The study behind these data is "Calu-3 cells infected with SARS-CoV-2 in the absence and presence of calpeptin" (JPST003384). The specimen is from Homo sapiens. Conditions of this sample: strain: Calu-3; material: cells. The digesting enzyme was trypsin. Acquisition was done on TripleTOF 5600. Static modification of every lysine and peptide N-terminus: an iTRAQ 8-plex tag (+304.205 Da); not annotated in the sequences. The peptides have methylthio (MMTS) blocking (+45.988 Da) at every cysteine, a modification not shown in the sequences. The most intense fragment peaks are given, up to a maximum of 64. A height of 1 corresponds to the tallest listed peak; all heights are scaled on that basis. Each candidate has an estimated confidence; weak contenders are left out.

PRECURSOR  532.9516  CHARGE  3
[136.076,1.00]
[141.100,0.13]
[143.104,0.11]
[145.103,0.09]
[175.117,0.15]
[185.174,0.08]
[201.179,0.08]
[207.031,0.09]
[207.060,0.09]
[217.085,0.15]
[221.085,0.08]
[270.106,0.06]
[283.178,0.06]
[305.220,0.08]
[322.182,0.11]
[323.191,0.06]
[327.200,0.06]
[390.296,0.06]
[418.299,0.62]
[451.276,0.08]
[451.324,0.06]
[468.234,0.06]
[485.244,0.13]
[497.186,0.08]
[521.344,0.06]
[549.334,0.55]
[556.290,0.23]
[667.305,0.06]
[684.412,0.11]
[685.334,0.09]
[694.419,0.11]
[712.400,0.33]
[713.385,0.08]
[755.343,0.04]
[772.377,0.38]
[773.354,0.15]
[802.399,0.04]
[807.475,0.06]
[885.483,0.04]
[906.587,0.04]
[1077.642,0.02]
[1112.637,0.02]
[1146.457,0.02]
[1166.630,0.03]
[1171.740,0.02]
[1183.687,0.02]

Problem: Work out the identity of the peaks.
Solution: {"175.117": "y1 +R", "322.182": "y2 +F", "485.244": "y3 +Y", "556.290": "y4 +A", "685.334": "y5 +E", "772.377": "y6 +S", "418.299": "b1 +I", "549.334": "b2 +M", "712.400": "b3 +Y", "755.343": "y6-NH3", "807.475": "b4-H2O", "390.296": "a1", "521.344": "a2", "684.412": "a3", "136.076": "immonium Y"}

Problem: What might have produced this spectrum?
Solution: IMYLSEAYFR (prob. 99%)

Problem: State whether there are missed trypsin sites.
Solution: Missed sites: 0.

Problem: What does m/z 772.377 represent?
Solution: m/z 772.377: y6, the last 6 residues (SEAYFR), charge 1+.

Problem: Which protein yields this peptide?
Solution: Sulfide:quinone oxidoreductase, mitochondrial (SQOR, Q9Y6N5), residues 208 to 217.

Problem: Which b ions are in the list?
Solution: b1, b2 and b3.